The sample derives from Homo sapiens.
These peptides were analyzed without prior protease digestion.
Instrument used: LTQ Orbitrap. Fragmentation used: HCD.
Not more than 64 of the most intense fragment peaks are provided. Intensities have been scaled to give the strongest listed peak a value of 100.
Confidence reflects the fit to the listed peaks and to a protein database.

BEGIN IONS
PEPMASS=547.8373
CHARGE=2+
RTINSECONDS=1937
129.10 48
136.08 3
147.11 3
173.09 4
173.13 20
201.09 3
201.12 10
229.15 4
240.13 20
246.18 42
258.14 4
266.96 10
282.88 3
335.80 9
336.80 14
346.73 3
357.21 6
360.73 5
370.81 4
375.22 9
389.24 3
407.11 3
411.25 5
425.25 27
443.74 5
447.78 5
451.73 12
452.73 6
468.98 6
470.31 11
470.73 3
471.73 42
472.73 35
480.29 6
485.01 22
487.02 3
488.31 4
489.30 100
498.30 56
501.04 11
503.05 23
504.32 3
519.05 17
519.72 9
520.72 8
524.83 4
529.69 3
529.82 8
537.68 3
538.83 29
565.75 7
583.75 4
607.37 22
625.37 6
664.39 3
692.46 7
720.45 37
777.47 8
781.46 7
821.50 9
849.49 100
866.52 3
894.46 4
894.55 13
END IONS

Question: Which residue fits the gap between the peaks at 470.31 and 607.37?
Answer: A residue mass of 137.06, that of histidine (H), matches the observed gap of 137.06.

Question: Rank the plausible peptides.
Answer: SLLRHLEKV, probability 0.99

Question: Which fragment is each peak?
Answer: 173.13 -> a2; 201.12 -> b2; 229.15 -> y2-NH3; 240.13 -> internal EK-H2O; 246.18 -> y2; 258.14 -> internal EK; 357.21 -> y3-H2O; 360.73 -> b6^2+; 375.22 -> y3; 425.25 -> b7^2+; 447.78 -> y7^2+; 470.31 -> b4; 480.29 -> b8-H2O^2+; 488.31 -> y4; 489.30 -> b8^2+; 504.32 -> y8^2+; 538.83 -> p-H2O^2+; 607.37 -> b5; 625.37 -> y5; 692.46 -> a6; 720.45 -> b6; 781.46 -> y6; 821.50 -> a7; 849.49 -> b7; 894.55 -> y7